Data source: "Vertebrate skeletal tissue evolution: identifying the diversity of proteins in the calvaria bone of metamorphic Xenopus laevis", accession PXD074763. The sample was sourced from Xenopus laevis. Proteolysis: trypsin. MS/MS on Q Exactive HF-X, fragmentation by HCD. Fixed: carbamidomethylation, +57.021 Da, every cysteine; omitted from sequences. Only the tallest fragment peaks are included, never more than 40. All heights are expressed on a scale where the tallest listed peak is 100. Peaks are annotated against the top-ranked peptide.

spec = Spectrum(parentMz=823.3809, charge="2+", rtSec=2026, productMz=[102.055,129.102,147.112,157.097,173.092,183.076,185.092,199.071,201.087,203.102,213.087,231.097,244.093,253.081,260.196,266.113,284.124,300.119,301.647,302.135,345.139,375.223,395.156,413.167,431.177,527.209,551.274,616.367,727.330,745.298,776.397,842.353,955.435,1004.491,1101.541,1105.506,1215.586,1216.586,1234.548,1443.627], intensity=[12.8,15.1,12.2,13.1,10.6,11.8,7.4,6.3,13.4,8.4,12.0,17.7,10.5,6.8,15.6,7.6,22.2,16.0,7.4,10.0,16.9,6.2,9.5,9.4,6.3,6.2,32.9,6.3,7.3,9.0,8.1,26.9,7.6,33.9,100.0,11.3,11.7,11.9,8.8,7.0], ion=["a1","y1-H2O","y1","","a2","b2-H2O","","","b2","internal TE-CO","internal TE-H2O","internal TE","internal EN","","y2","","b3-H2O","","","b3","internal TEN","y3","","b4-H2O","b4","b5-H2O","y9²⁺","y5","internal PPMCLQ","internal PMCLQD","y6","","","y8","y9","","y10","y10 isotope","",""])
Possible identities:
  EATENPPMCLQDIK (99%)
PTMs: only the fixed ones | Error: -0.9 ppm | Backbone bonds with an ion: 10 of 13 | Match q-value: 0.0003 | Precursor neutral mass: 1644.747 Da | Residues the ladder does not order: E1-A2, P7-M8, L10-Q11